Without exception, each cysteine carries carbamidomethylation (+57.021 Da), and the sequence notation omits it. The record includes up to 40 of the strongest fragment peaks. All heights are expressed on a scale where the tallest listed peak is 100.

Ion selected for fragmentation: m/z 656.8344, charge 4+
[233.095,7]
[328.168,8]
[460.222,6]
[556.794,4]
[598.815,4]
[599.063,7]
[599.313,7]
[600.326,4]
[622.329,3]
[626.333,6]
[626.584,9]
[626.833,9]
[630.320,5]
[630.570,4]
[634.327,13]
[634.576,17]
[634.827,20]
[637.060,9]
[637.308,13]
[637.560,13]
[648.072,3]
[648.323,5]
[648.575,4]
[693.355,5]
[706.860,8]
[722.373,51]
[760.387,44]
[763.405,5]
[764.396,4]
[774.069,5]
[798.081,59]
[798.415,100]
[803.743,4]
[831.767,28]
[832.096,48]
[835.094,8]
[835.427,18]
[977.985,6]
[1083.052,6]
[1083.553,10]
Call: MTINPIYEHIGYTTLNREPAYK
Match confidence: 90%
Modifications: none
Molecular formula: C119H182N30O35S
Precursor error: -0.7 ppm
Bond coverage: 7 of 21
From protein: N-chimaerin (Chn1, Q91V57)
Location: 137-158
Taxon: Mus musculus
Observed mass: 2623.308 Da
What each peak is: 233.095 = b2+, 328.168 = b3-H2O+, 460.222 = b4+, 598.815 = y20++++, 599.063 = y20++++ iso1, 599.313 = y20++++ iso2, 706.860 = y12++, 722.373 = y18+++, 760.387 = y19+++, 763.405 = y6+, 798.081 = y20+++, 798.415 = y20+++ iso1, 831.767 = y21+++, 832.096 = y21+++ iso1, 977.985 = y16++, 1083.052 = y18++, 1083.553 = y18++ iso1

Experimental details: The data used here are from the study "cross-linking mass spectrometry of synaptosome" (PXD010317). The sample was prepared from Mus musculus. Experimental condition: run type: fraction series; strain: C57BL/6; material: hippocampus; extract: synaptosome fraction; treatment: DSSO cross-linking; fraction: SCX fraction 17. Digest: trypsin. Instrument: LTQ Orbitrap Elite; fragmentation: CID.